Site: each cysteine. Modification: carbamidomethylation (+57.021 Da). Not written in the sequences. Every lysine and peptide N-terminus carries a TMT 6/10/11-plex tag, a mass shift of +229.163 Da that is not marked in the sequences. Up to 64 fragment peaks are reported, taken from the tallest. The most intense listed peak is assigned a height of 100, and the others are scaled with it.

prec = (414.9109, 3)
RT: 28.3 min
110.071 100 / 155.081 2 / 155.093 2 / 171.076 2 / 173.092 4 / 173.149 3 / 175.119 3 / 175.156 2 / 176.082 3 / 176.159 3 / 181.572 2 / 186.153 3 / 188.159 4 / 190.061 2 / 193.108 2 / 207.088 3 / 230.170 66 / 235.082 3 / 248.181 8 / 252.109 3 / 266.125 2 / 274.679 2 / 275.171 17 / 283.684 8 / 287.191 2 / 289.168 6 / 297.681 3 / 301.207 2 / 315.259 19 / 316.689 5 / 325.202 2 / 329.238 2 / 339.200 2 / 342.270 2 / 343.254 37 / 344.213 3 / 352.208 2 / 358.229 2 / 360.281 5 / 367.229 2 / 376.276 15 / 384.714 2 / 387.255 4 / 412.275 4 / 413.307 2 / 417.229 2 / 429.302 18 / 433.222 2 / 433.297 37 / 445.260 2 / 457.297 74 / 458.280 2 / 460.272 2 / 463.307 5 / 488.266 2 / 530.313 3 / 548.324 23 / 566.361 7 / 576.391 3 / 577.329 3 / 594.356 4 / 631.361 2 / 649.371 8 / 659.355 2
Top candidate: LNHTDGK
Assignment confidence: 98%
Modified residues: only the fixed ones; Precursor error: -2.0 ppm; Matched intensity: 75%; Cleavages seen: 6 of 6; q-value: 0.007; From protein: Calmodulin-regulated spectrin-associated protein 2 (Camsap2, Q8C1B1); Position in protein: 682-688; Species: Mus musculus
Assigned peaks: 110.071: H immonium, 230.170: whole tag, 252.109: int. NH, 289.168: b3-NH3(2+), 297.681: b3(2+), 315.259: a1, 339.200: b4-H2O(2+), 343.254: b1, 376.276: y1, 384.714: y5-H2O(2+), 429.302: a2, 433.297: y2, 457.297: b2, 530.313: y3-H2O, 548.324: y3, 566.361: a3, 577.329: b3-NH3, 594.356: b3, 631.361: y4-H2O, 649.371: y4

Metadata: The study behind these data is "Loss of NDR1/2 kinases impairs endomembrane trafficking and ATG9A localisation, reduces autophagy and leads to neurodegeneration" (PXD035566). The biological material was derived from Mus musculus. Conditions of this sample: strain: C57BL/6J background; material: hippocampus; time: postnatal day 20; extract: total proteome (phospho-enrichment flow-through), high-pH reversed-phase fraction; tmt mix: 5 control and 5 Ndr1/2 double knockout hippocampi; fraction: high-pH fraction 4. Proteins were proteolysed with trypsin. Recorded with HCD fragmentation (instrument: Orbitrap Eclipse).